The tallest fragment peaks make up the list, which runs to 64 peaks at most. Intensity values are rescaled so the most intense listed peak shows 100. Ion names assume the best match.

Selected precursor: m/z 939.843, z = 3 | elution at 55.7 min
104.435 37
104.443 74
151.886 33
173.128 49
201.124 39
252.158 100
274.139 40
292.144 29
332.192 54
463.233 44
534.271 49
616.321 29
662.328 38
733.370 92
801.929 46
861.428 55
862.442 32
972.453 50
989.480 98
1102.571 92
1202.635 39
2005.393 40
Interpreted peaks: y3 +GQK = 332.19 | y4 +M = 463.23 | y5 +A = 534.27 | y6 +Q = 662.33 | y7 +A = 733.37 | y8 +Q = 861.43 | y9 +Q = 989.48 | y10 +I = 1102.57 | b2 +SL = 201.12 | b14^2 = 801.93 | y9-NH3 = 972.45 | a2 = 173.13
Ranked matches:
#1 SLTVSWFKNSPLLEIIQQAQAMGQK - 90%
Modifications: none | Elemental formula: C127H205N33O37S | Intensity explained: 61% | Cleavages seen: 10 of 24 | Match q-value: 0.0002 | From protein: Response regulator receiver protein (Celly_2971, F0RCQ6) | Position in protein: 381-405 | Precursor neutral mass: 2816.507 Da

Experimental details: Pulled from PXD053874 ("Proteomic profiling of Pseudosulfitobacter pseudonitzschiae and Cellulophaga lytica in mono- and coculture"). Species listed for the study: Cellulophaga lytica and Pseudosulfitobacter pseudonitzschiae. Conditions of this sample: material: cells from agar colonies; medium: RMAR agar (1.2% agar). Protease for the digest: trypsin. The measurements used Orbitrap Exploris 480 as the mass spectrometer and HCD for fragmentation.